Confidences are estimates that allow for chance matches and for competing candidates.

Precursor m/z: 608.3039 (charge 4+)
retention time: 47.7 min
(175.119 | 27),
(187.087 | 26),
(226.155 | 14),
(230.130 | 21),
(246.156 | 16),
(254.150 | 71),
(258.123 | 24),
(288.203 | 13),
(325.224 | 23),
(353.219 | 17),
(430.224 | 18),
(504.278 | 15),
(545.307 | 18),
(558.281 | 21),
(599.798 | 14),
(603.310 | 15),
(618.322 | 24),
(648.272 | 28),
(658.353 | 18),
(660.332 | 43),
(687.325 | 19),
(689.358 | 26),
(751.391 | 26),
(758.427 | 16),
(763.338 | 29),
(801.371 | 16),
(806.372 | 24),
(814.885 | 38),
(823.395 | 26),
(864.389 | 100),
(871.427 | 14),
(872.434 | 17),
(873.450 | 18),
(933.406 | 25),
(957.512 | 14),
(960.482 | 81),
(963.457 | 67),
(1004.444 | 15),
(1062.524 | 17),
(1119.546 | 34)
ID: RLC(cam)QENQWLRDELANTQQK
Probability correct: 99%
PTMs: carbamidomethylation on C3
Elemental formula: C101H164N34O34S
Precursor error: -0.2 ppm
Share of listed intensity explained: 24%
Precursor neutral mass: 2429.186 Da
Fragment ions: 504.278 y4; 618.322 y5; 689.358 y6; 658.353 y11(2+); 751.391 y12(2+); 430.224 b3; 558.281 b4; 687.325 b5; 801.371 b6; 814.885 b12(2+); 871.427 b13(2+); 806.372 b12-NH3(2+)

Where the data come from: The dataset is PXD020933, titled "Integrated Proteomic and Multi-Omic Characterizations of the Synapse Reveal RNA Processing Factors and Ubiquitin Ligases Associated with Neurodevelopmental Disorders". Species listed for the study: Homo sapiens and Mus musculus. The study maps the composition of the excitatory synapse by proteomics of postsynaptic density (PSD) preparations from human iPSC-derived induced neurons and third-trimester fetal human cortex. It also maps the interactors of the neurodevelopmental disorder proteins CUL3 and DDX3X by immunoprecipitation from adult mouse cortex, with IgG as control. Experimental condition: strain: hiPSC-derived induced neurons; material: induced neurons; time: 3 weeks; extract: postsynaptic density fraction. Proteolysis: trypsin. MS2 spectra: HCD, acquired on Q Exactive.